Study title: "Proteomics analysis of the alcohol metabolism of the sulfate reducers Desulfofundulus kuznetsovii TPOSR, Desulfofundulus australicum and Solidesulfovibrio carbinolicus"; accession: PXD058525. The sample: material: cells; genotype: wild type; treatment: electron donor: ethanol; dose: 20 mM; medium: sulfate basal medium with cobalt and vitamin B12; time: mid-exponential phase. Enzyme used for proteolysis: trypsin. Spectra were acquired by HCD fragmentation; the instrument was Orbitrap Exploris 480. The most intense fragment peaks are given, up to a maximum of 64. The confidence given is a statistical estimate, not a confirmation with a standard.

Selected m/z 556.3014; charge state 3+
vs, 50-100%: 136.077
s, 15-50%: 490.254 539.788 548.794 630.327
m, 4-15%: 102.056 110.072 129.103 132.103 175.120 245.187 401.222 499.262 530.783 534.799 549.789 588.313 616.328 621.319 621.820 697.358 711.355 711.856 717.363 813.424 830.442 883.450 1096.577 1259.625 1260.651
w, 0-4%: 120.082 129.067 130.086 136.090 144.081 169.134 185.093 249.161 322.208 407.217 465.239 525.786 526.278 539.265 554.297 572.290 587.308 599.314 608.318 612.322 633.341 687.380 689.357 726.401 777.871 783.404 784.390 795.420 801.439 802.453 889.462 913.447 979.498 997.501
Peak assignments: 132.103 = y1+ +L; 245.187 = y2+ +I; 726.401 = b7+; 813.424 = b8+ +S; 407.217 = b8++; 997.501 = b10+ +PS; 499.262 = b10++; 1096.577 = b11+ +V; 548.794 = b11++; 1259.625 = b12+ +Y; 630.327 = b12++; 711.856 = b13++ +Y; 608.318 = b6-NH3+; 795.420 = b8-H2O+; 979.498 = b10-H2O+; 490.254 = b10-H2O++; 539.788 = b11-H2O++; 621.319 = b12-H2O++; 621.820 = b12-NH3++; 129.067 = internal AG; 185.093 = internal SP; 136.077 = immonium Y
Interpretation: RKPDAGTSPSVYYIL (confidence 99%)
Mods: none | Calculated monoisotopic mass: 1665.8726 Da | Share of listed intensity explained: 63% | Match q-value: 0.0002 | Order taken from the database: R1-T7, P9-S10